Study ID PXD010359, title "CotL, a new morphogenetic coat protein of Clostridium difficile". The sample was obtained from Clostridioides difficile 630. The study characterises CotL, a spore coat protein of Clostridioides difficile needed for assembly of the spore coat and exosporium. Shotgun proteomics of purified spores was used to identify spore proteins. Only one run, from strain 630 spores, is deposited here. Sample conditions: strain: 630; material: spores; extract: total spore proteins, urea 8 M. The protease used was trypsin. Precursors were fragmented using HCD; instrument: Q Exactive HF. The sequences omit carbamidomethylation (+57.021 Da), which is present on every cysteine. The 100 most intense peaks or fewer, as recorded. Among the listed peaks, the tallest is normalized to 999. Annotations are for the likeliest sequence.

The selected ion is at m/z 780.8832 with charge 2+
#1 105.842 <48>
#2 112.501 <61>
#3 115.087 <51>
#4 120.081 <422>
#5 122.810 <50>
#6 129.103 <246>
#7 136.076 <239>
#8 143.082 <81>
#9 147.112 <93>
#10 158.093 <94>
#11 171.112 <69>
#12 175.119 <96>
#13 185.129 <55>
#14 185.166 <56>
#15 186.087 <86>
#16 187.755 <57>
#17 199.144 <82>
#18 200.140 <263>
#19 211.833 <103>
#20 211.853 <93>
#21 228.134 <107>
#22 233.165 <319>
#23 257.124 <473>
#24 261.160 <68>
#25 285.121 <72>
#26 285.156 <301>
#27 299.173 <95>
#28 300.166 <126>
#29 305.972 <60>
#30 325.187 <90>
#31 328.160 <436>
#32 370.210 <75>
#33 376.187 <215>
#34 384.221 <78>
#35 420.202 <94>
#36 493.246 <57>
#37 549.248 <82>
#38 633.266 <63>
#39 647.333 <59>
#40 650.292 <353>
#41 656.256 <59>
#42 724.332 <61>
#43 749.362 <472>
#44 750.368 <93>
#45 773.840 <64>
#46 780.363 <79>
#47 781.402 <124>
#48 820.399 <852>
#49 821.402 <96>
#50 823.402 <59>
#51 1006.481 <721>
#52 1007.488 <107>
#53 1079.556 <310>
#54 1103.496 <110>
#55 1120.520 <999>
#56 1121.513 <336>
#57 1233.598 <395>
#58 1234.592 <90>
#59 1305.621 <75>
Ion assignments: y1+ at 175.12; y3+ at 420.20; y4+ at 549.25; y5+ at 650.29; y6+ at 749.36; y7+ at 820.40; y8+ at 1006.48; y9+ at 1120.52; y10+ at 1233.60; b2+ at 143.08; b3+ at 257.12; b4+ at 328.16; y1-NH3+ at 158.09; y5-NH3+ at 633.27; y9-NH3+ at 1103.50; b7-NH3+ at 724.33; a2+ at 115.09; a4+ at 300.17; int. AV at 171.11; int. AL at 185.13; int. AN at 186.09; int. LN-CO at 200.14; int. LN at 228.13; int. NAL at 299.17; int. ANAL at 370.21; y6+ isotope at 750.37; y7+ isotope at 821.40; y8+ isotope at 1007.49; y10+ isotope at 1234.59
Top hit: AANALNWAVTEMNR
Confidence: high, 99%
Mods: none
Molecular formula: C66H105N21O21S
Precursor mass error: +0.2 ppm
Matched intensity: 63%
Bond coverage: 11 of 13
Protein's organism: Clostridioides difficile
Precursor neutral mass: 1559.752 Da
Order not shown by the fragments: M12-N13